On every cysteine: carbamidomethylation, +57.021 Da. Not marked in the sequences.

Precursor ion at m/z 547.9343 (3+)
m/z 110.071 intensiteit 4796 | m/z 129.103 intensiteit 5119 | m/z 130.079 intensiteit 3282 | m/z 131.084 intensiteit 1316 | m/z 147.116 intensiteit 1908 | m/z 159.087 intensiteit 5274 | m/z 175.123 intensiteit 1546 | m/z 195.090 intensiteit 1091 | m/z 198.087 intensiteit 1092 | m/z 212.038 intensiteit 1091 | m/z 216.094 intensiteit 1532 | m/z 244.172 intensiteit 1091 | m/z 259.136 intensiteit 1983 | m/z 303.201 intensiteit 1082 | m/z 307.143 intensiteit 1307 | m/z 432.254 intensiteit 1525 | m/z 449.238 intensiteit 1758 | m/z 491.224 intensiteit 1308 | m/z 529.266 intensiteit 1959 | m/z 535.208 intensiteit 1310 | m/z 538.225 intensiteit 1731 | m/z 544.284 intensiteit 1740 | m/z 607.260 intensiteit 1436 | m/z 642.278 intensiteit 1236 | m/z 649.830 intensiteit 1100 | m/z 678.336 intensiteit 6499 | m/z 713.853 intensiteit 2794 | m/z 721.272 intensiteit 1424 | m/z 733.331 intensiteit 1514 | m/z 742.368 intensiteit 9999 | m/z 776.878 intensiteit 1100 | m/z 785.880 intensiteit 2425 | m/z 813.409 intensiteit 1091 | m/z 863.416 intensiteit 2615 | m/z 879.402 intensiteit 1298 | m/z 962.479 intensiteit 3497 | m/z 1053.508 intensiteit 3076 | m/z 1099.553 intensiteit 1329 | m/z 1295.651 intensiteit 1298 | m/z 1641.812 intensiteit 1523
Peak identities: 432.254 (y4), 863.416 (y8), 649.830 (y12²⁺), 678.336 (y13²⁺), 713.853 (y14²⁺), 742.368 (y15²⁺), 785.880 (y16²⁺), 216.094 (b3), 529.266 (y5-H2O), 776.878 (y16-H2O²⁺), 198.087 (b3-H2O), 110.071 (imm(H))
Likeliest peptide: ASGAGGQHINTTDSAVR
Certainty: 0.90
Modified residues: none
Molecular formula: C65H108N24O26
Error: -3.4 ppm
Intensity explained: 42%
Protein: Peptide chain release factor 2 (prfB, A0A1C4GHR9)
Position in protein: 205-221
Taxon: Bacillus thuringiensis
Precursor neutral mass: 1640.781 Da
Order not shown by the fragments: G6-I9, N10-D13, S14-R17

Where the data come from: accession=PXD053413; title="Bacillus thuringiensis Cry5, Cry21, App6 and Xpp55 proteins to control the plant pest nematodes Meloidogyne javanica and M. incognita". Sample organism: Bacillus thuringiensis. The study tested the toxicity of Bacillus thuringiensis crystal proteins (Cry5, Cry21, App6, Xpp55) against the root-knot nematodes Meloidogyne javanica and M. incognita, in vitro and in planta with wild Bt strains. A single proteomic run was acquired, probably to identify the crystal proteins of a Bt strain. Protease used: trypsin. The experiment used TripleTOF 6600 as its mass spectrometer.